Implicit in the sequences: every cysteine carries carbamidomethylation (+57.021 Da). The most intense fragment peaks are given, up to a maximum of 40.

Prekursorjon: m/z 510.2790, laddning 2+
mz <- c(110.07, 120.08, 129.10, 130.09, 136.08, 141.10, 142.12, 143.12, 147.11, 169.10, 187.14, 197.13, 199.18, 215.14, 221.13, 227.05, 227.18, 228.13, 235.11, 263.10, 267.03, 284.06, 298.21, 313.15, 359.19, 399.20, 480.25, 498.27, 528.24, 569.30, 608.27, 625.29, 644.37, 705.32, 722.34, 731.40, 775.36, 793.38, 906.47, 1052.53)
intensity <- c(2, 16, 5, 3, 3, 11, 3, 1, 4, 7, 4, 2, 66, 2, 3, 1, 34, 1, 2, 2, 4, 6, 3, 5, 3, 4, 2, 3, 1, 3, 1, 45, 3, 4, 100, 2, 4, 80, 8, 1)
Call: IIAM(+15.99)NEKGK (prob. 80%)
Explained peaks: 129.10: y1-H2O, 130.09: y1-NH3, 147.11: y1, 199.18: a2, 227.18: b2, 298.21: b3, 705.32: y6-NH3, 722.34: y6, 793.38: y7, 906.47: y8

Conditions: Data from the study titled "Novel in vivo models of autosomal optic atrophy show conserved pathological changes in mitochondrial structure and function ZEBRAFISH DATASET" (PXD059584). Taxon: Danio rerio. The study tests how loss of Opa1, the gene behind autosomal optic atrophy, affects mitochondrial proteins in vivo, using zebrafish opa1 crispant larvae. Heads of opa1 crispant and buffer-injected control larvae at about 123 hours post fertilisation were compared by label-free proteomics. Sample details: material: larval heads. Proteolysis was carried out with trypsin. Analysis was carried out on Q Exactive. Charge deconvolution was applied to those fragments whose charge was readable.